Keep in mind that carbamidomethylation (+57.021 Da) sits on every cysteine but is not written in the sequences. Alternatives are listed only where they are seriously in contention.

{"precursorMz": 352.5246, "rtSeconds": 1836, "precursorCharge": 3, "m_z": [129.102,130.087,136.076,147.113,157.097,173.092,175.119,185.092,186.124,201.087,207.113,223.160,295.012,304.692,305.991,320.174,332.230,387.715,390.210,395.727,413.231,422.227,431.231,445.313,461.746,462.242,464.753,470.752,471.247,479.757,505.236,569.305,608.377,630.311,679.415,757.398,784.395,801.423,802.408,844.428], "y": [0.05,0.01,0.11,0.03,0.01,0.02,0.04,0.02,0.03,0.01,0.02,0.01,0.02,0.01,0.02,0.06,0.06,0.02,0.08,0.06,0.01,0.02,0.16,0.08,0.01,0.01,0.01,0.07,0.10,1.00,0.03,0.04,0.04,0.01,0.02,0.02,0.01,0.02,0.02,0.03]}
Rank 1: PPSLRDGASR (secure)
Matched intensity: 69%
Backbone bonds with an ion: 6 of 9
Protein match: Eukaryotic translation initiation factor 3 subunit G (EIF3G, O75821)
Position in protein: 215-224
Matched peaks:
* 157.097 = internal-PS-CO
* 175.119 = y1
* 185.092 = internal-PS
* 320.174 = y9^3
* 387.715 = y7^2
* 390.210 = y4
* 422.227 = y8-H2O^2
* 431.231 = y8^2
* 470.752 = y9-H2O^2
* 471.247 = y9-NH3^2
* 479.757 = y9^2
* 505.236 = y5
* 569.305 = internal-PSLRD
* 757.398 = y7-NH3
* 844.428 = y8-NH3

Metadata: Organism: Homo sapiens. The data were collected using HCD fragmentation.